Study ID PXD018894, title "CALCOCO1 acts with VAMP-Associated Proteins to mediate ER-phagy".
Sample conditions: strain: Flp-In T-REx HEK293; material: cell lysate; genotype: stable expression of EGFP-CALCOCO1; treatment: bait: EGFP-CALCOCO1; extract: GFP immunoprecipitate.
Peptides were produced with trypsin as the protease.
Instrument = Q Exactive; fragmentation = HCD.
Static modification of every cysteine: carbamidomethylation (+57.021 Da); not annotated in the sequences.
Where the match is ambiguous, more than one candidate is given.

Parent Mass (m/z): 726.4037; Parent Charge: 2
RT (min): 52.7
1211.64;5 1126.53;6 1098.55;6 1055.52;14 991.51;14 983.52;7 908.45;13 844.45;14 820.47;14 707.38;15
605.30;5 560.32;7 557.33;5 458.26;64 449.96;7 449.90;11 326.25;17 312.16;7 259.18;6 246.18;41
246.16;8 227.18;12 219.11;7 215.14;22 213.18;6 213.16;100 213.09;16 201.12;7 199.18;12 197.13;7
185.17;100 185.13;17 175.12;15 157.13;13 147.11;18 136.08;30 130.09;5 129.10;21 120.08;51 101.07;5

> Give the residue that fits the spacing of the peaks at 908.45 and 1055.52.
The distance between the peaks is 147.07, which fits the residue mass of phenylalanine (F), 147.07.

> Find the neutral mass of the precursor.
The value is 1450.793 Da, the product of (m/z − 1.00728) and 2.

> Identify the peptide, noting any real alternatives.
{"VIIAFGFM(ox)VPDVK": "near certain, 99%"}

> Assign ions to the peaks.
120.08 -> imm F; 129.10 -> y1-H2O; 130.09 -> y1-NH3; 147.11 -> y1; 157.13 -> IA-CO internal; 185.13 -> IA internal; 185.17 -> a2; 197.13 -> VP internal; 199.18 -> II-CO internal; 213.09 -> PD internal; 213.16 -> b2; 219.11 -> AF internal; 227.18 -> II internal; 246.18 -> y2; 312.16 -> VPD internal; 326.25 -> b3; 458.26 -> y4; 557.33 -> y5; 908.45 -> y8; 1055.52 -> y9

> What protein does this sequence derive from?
Cysteine-rich protein 2-binding protein (KAT14, Q9H8E8), residues 683 to 695.

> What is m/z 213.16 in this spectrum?
The peak at m/z 213.16 belongs to b2, i.e. the first 2 residues (VI), charge 1+.

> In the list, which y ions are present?
y1, y2, y4, y5, y8 and y9.